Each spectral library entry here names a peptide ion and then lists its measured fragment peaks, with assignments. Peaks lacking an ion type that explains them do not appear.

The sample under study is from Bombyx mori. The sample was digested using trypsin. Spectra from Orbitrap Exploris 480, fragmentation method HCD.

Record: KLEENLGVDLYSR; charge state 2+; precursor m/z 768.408
175.119 32 y1
224.175 8 b2-H2O
225.160 8 b2-NH3
242.186 14 b2
243.135 7 int(LE)
262.151 7 y2
353.220 10 b3-H2O
371.234 11 b3
425.214 8 y3
500.266 7 b4
538.300 51 y4
597.290 15 b5-NH3
653.332 29 y5
704.358 12 y12^2
710.371 6 b6-NH3
752.395 11 y6
759.397 20 p-H2O^2
759.900 26 p-NH3^2
809.418 100 y7
922.499 36 y8
1036.543 46 y9
1165.586 48 y10
1276.610 11 y11-H2O
1294.630 93 y11
1407.715 53 y12
Assignment confidence: confident